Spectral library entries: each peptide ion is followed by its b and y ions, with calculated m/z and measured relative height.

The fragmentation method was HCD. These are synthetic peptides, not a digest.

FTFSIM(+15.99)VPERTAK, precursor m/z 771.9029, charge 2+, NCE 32
147.113, 0.060 = y1
218.150, 0.030 = y2
249.123, 0.250 = b2
319.198, 0.020 = y3
396.192, 0.030 = b3
474.253, 0.040 = y8 2+
475.299, 0.080 = y4
483.224, 0.090 = b4
530.795, 0.060 = y9 2+
574.311, 0.120 = y10 2+
604.341, 0.030 = y5
647.845, 0.190 = y11 2+
698.369, 0.080 = y12 2+
701.394, 1.000 = y6
743.343, 0.030 = b6
800.462, 0.330 = y7
842.412, 0.010 = b7
947.498, 0.460 = y8
1060.582, 0.140 = y9
1147.614, 0.200 = y10
1294.682, 0.110 = y11
1395.730, 0.010 = y12
1396.693, 0.020 = b12

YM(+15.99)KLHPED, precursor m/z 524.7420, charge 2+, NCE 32
263.087, 0.050 = y2
311.106, 0.130 = b2
360.140, 1.000 = y3
439.201, 0.090 = b3
443.210, 0.170 = y7 2+
458.223, 0.080 = b7 2+
497.199, 0.120 = y4
552.285, 0.080 = b4
689.344, 0.300 = b5
738.378, 0.610 = y6
885.413, 0.090 = y7

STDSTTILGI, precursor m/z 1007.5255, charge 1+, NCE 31
189.087, 0.312 = b2
302.207, 0.375 = y3
304.114, 1.000 = b3
391.146, 0.469 = b4
492.194, 0.219 = b5
593.241, 0.625 = b6
706.325, 0.562 = b7
876.431, 0.156 = b9

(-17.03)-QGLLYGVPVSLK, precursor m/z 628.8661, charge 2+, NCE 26
147.113, 0.020 = y1
260.197, 0.020 = y2
282.145, 0.040 = b3
347.229, 0.070 = y3
395.229, 0.510 = b4
431.755, 0.030 = y8 2+
488.297, 0.020 = y9 2+
543.350, 0.590 = y5
558.292, 0.150 = b5
615.314, 0.200 = b6
642.419, 0.070 = y6
699.440, 1.000 = y7
714.382, 0.030 = b7
862.503, 0.420 = y8
975.587, 0.010 = y9

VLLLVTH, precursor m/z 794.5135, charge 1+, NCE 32
156.077, 0.440 = y1
213.160, 0.610 = b2
257.124, 0.720 = y2
326.244, 1.000 = b3
356.193, 0.290 = y3
439.328, 0.360 = b4
469.277, 0.140 = y4
538.396, 0.080 = b5

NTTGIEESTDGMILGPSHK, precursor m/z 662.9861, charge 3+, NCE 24
147.113, 0.060 = y1
216.098, 0.410 = b2
317.146, 0.030 = b3
374.167, 0.040 = b4
376.227, 0.030 = y7 2+
468.257, 0.080 = y4
470.258, 0.020 = y9 2+
525.278, 0.270 = y5
621.811, 0.080 = y12 2+
638.362, 0.200 = y6
686.332, 0.100 = y13 2+
750.854, 0.360 = y14 2+
751.446, 0.080 = y7
807.396, 0.200 = y15 2+
835.906, 0.570 = y16 2+
882.487, 0.030 = y8
886.430, 1.000 = y17 2+
936.954, 0.040 = y18 2+
939.508, 0.090 = y9
1105.464, 0.040 = b11
1242.615, 0.030 = y12

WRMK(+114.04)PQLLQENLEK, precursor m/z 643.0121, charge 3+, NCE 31
147.113, 0.290 = y1
276.155, 0.100 = y2
343.188, 0.100 = b2
358.687, 0.090 = b4 2+
389.239, 0.110 = y3
407.213, 0.080 = b5 2+
471.242, 0.340 = b6 2+
503.282, 0.190 = y4
527.784, 0.540 = b7 2+
584.326, 0.220 = b8 2+
606.335, 0.170 = y10 2+
632.325, 0.340 = y5
716.366, 0.600 = b4
760.384, 0.860 = y6
769.898, 0.100 = b11 2+
826.440, 0.100 = b12 2+
873.468, 1.000 = y7
941.477, 0.290 = b6
986.552, 0.460 = y8
1054.562, 0.180 = b7
1211.663, 0.130 = y10

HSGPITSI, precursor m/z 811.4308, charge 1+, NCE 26
225.098, 0.290 = b2
282.120, 0.160 = b3
320.182, 0.270 = y3
492.257, 1.000 = b5
530.318, 0.350 = y5
587.340, 0.950 = y6
593.304, 0.490 = b6
674.372, 0.340 = y7
680.336, 0.510 = b7